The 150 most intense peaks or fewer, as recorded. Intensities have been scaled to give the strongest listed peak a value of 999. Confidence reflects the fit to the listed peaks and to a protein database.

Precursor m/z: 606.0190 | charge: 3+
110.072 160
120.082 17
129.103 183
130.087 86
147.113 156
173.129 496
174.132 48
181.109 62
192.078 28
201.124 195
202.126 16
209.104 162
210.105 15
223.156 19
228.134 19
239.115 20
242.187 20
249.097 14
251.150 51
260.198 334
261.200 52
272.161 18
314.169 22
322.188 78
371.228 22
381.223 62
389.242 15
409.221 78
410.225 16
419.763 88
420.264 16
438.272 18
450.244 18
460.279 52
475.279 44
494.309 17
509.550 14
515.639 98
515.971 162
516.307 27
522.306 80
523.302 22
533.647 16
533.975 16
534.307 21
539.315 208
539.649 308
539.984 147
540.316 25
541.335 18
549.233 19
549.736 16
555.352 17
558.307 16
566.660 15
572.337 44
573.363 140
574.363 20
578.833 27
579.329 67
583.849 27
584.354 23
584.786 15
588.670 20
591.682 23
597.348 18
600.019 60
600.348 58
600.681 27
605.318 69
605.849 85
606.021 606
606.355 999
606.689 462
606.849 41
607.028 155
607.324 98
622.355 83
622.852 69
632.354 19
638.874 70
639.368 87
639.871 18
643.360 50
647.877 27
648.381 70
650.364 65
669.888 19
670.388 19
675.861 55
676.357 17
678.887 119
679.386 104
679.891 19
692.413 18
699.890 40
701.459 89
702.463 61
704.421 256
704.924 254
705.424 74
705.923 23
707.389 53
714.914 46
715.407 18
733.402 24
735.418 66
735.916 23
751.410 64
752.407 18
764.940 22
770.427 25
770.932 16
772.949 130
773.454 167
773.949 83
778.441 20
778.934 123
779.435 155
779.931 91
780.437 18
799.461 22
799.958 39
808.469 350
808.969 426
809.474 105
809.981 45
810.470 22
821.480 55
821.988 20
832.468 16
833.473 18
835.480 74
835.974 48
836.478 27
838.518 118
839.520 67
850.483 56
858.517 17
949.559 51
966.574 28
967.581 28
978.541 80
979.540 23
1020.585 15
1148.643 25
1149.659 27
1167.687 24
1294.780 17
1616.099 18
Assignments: 147.11 is y1, 260.20 is y2, 389.24 is y3, 460.28 is y4, 573.36 is y5, 701.46 is y6, 838.52 is y7, 419.76 is y7++, 966.57 is y8, 583.85 is y10++, 647.88 is y11++, 704.42 is y12++, 772.95 is y13++, 515.64 is y13+++, 808.47 is y14++, 539.32 is y14+++, 572.34 is y15+++, 201.12 is b2, 272.16 is b3, 409.22 is b4, 522.31 is b5, 650.36 is b6, 751.41 is b7, 850.48 is b8, 978.54 is b9, 558.31 is b10++, 622.36 is b11++, 678.89 is b12++, 778.93 is b14++, 835.48 is b15++, 129.10 is y1-H2O, 130.09 is y1-NH3, 242.19 is y2-H2O, 371.23 is y3-H2O, 555.35 is y5-H2O, 475.28 is y8-NH3++, 1149.66 is y10-NH3, 638.87 is y11-H2O++, 639.37 is y11-NH3++, 799.46 is y14-H2O++, 799.96 is y14-NH3++, 632.35 is b6-H2O, 733.40 is b7-H2O, 832.47 is b8-H2O, 669.89 is b12-H2O++, 770.43 is b14-NH3++, 173.13 is a2, 381.22 is a4, 494.31 is a5, 600.02 is p-H2O+++, 606.02 is p+++, 181.11 is internal-AH-CO, 209.10 is internal-AH, 223.16 is internal-HL-CO, 228.13 is internal-VQ, 251.15 is internal-HL, 322.19 is internal-AHL, 450.24 is internal-AHLQ, 110.07 is immonium H, 174.13 is a2 iso1, 202.13 is b2 iso1, 210.11 is internal-AH iso1, 261.20 is y2 iso1, 410.23 is b4 iso1, 420.26 is y7++ iso1, 515.97 is y13+++ iso1, 516.31 is y13+++ iso2, 539.65 is y14+++ iso1, 539.98 is y14+++ iso2, 540.32 is y14+++ iso3, 574.36 is y5 iso1, 584.35 is y10++ iso1, 600.35 is p-H2O+++ iso1, 600.68 is p-H2O+++ iso2, 606.36 is p+++ iso1, 606.69 is p+++ iso2, 607.03 is p+++ iso3, 622.85 is b11++ iso1, 639.87 is y11-NH3++ iso1, 670.39 is b12-H2O++ iso1, 679.39 is b12++ iso1, 679.89 is b12++ iso2, 702.46 is y6 iso1, 704.92 is y12++ iso1, 705.42 is y12++ iso2, 705.92 is y12++ iso3, 752.41 is b7 iso1, 770.93 is b14-NH3++ iso1, 773.45 is y13++ iso1, 773.95 is y13++ iso2, 779.44 is b14++ iso1, 779.93 is b14++ iso2, 780.44 is b14++ iso3, 808.97 is y14++ iso1, 809.47 is y14++ iso2, 809.98 is y14++ iso3, 833.47 is b8-H2O iso1, 835.97 is b15++ iso1, 836.48 is b15++ iso2, 839.52 is y7 iso1, 967.58 is y8 iso1, 979.54 is b9 iso1
What it could be:
1. TVAHLQTVQHKLAELK (very strong, 99%)
PTMs: none | Formula: C81H138N24O23 | Calculated mass: 1815.0367 Da | Protein match: Long-chain specific acyl-CoA dehydrogenase, mitochondrial (ACADL, P28330) | Position in protein: 323-338 | Protein's organism: Homo sapiens | Stretches of unproven order: none

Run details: Sample organism: Homo sapiens. The proteins had been digested by trypsin. Precursor fragmentation: HCD.